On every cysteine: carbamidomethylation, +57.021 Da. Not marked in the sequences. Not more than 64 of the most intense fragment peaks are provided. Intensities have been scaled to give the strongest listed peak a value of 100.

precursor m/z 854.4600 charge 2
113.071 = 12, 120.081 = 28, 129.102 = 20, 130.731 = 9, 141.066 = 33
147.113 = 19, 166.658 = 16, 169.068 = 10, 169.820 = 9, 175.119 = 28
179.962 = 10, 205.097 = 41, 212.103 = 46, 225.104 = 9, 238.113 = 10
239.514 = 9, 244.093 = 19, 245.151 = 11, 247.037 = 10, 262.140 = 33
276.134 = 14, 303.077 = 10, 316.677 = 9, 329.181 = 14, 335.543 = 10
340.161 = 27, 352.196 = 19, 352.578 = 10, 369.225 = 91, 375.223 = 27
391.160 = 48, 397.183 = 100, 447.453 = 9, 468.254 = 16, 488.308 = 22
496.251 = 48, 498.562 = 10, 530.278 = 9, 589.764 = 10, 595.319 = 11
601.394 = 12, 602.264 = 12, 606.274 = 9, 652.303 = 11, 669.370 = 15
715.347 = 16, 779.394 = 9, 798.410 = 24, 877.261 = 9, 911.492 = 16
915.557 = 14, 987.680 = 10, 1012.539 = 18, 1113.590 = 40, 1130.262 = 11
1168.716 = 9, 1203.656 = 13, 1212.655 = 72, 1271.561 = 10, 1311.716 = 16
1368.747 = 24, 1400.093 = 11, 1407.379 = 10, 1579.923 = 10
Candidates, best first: {"[Carbamyl]-PAQGVVTTLENVSPPR": "99%"}
Modified residues: carbamylation on the N-terminus
Calculated mass: 1706.8951 Da
Intensity explained: 52%
Bond coverage: 12 of 15
Protein match: Fibronectin (FN1, P02751)
Organism: Homo sapiens
Observed mass: 1706.905 Da
Residues the ladder does not order: N11-S13
Matched peaks:
ion	m/z
a1	113.071
b1	141.066
y1	175.119
b2	212.103
EN internal	244.093
b3	340.161
y3-NH3	352.196
y3	369.225
b4	397.183
a5	468.254
b5	496.251
b6	595.319
y6	669.370
y7	798.410
y8	911.492
y9	1012.539
y10	1113.590
y11	1212.655
y12	1311.716
y13	1368.747
Probable second peptide in the scan: FGADICQAELIIIDK, charge 2, m/z 853.45; its peaks: y1 147.113, b2 205.097, y2 262.140, b3 276.134, y3 375.223, b4 391.160, y4 488.308, y5 601.394

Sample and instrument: Source species: Homo sapiens. Sample conditions: clinical group: histologically normal; time: adult; material: esophagus; extract: basic reversed-phase peptide fractionation; method: basic reversed-phase fractionation, LTQ Orbitrap Velos; fraction: 21. Digest: trypsin. Dissociation method: HCD.